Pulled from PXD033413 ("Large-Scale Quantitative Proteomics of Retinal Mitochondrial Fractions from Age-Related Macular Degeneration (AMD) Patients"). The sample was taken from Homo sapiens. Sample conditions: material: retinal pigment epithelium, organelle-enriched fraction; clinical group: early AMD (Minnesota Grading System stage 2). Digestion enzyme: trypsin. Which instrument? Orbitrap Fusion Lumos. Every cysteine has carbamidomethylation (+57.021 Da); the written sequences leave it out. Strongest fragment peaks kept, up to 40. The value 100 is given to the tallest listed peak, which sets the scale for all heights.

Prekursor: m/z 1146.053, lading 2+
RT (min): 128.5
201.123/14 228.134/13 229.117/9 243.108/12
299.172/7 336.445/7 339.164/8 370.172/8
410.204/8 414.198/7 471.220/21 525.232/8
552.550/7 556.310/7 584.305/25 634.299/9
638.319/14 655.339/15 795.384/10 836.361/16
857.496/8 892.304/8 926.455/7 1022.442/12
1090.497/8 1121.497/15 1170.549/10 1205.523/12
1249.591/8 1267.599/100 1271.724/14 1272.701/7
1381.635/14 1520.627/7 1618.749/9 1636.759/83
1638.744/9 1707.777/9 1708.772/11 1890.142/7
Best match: DLQNLAPGTNPPFMTFDGEVK
How sure: high, 90%
Modified residues: none | Chemical formula: C102H155N25O33S | Monoisotopic mass: 2290.0940 Da | Share of listed intensity explained: 73% | Bond coverage: 8 of 20 | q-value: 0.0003 | Protein match: Chloride intracellular channel protein 6 (CLIC6, Q96NY7) | Location: 517-537 | Organism: Homo sapiens | Peptide ends: one end was not made by the enzyme
Peak labels:
201.12	a(2)+
228.13	int(NL)
229.12	b(2)+
243.11	int(QN)
299.17	int(NLA)
339.16	b(3)-H2O+
370.17	int(PGTN)
410.20	int(TNPP)
471.22	b(4)+
556.31	a(5)+
584.31	b(5)+
634.30	y(11)++
638.32	b(6)-NH3+
655.34	b(6)+
795.38	y(7)+
1170.55	y(10)+
1249.59	y(11)-H2O+
1267.60	y(11)+
1381.64	y(12)+
1618.75	y(15)-H2O+
1636.76	y(15)+
1707.78	y(16)+
1708.77	y(16)+ 13C